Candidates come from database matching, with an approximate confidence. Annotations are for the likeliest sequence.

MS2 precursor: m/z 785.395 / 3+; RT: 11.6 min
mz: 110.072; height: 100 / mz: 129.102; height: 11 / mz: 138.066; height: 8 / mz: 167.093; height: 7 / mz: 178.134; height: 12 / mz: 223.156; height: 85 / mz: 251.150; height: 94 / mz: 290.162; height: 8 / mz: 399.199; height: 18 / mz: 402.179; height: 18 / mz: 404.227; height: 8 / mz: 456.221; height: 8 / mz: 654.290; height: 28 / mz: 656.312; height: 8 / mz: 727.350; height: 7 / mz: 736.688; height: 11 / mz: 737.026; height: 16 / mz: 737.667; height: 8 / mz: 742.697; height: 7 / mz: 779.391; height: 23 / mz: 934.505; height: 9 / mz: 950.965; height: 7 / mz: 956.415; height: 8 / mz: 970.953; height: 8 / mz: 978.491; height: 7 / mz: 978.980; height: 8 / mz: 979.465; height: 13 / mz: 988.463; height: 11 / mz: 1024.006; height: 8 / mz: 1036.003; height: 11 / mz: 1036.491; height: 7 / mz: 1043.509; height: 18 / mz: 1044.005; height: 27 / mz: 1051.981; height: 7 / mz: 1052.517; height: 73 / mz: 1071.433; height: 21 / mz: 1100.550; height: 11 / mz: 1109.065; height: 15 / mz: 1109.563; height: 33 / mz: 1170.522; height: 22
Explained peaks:
399.199 y(3)
727.350 y(6)
1024.006 y(17) 2+
1052.517 y(18) 2+
1109.065 y(19) 2+
251.150 b(2)
934.505 b(9)
978.491 b(17) 2+
129.102 y(1)-H2O
1043.509 y(18)-H2O 2+
1044.005 y(18)-NH3 2+
1100.550 y(19)-NH3 2+
290.162 b(3)-H2O
223.156 a(2)
779.391 parent-H2O 3+
110.072 immonium H
1109.563 y(19) 2+ M+1
Ranked matches:
1. HLGGSQQLLH(+57.02)NKQEGRDHDK	15%
2. HLGGSQQLLHNKQE(+57.02)GRDHDK	15%
3. HLGGSQQLLHNK(+57.02)QEGRDHDK	5%

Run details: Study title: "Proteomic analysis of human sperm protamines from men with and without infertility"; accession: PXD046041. The specimen is from Homo sapiens. Sample details: material: sperm; extract: acid-extracted protamines, gel bands of protamine 1 and 2. Proteins were subjected to digestion with trypsin. For these measurements the instrument was Orbitrap Fusion Lumos.